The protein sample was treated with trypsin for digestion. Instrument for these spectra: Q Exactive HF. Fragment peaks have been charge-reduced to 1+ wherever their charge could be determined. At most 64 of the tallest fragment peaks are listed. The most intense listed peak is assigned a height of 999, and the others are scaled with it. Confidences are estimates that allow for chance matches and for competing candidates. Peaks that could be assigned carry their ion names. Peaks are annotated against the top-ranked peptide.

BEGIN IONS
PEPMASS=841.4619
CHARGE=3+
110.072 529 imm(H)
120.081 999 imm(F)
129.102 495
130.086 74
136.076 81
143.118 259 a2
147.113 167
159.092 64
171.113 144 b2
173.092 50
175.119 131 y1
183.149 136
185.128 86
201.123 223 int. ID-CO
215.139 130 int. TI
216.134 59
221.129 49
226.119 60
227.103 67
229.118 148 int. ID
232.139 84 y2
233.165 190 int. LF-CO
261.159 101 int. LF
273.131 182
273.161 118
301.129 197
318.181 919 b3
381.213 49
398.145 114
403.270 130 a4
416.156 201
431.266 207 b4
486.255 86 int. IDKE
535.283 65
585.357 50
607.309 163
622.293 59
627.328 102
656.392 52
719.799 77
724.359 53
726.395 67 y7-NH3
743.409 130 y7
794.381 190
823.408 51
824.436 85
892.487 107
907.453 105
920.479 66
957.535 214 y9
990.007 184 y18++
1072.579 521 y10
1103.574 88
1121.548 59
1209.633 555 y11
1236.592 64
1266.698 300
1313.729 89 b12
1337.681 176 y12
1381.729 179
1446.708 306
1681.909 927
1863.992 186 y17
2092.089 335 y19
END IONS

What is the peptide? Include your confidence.
1) GLFIIDKEGVIQHS(+27.99)TINNLGIGR (prob. 85%)
2) anything else (prob. 15%)

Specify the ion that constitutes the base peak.
What appears at m/z 120.081 is imm(F), namely the immonium ion of phenylalanine.

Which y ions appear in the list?
y1, y2, y7, y9, y10, y11, y12, y17, y18 and y19.

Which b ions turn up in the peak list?
b2, b3, b4 and b12.

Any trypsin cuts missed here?
Missed cleavages: 1; C-terminal to K7.